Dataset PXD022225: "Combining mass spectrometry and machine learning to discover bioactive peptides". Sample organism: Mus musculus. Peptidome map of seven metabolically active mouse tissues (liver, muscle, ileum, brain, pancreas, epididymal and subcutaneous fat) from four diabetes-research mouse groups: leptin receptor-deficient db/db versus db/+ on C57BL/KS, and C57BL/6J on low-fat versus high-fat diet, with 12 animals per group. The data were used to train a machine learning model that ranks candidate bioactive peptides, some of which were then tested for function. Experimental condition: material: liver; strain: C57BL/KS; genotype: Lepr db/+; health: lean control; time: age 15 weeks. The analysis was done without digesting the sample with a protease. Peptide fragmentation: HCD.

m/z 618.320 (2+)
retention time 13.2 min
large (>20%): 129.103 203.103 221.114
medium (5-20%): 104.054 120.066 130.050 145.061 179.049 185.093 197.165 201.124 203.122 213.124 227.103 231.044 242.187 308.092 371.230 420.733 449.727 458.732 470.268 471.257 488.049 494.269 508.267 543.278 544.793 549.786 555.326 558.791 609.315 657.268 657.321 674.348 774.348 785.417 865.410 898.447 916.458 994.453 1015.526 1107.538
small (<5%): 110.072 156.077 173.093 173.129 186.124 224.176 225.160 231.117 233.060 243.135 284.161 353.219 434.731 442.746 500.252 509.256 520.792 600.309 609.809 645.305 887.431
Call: KLEGDNKMVTT (0.99)
Modified residues: none | Chemical formula: C51H90N14O19S | Calculated monoisotopic mass: 1234.6227 Da | Matched intensity: 48% | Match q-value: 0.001 | From protein: Fatty acid-binding protein, liver (Fabp1, P12710) | Organism: Mus musculus | Precursor neutral mass: 1234.625 Da | Residues whose order the peaks leave open: G4-D5
Assigned peaks:
immonium M: 104.054
y1: 120.066
internal VT-CO: 173.129
internal VT: 201.124
y2-H2O: 203.103
internal MV-CO: 203.122
y2: 221.114
b2-H2O: 224.176
b2-NH3: 225.160
internal MV: 231.117
b2: 242.187
internal LE: 243.135
b3-H2O: 353.219
b3: 371.230
b8-H2O(2+): 449.727
b8(2+): 458.732
b9(2+): 508.267
b5: 543.278
b10-H2O(2+): 549.786
b10(2+): 558.791
precursor-H2O(2+): 609.315
precursor-NH3(2+): 609.809
b6: 657.321
b7: 785.417
y8: 865.410
b8-H2O: 898.447
b8: 916.458
y9: 994.453
b9: 1015.526
y10: 1107.538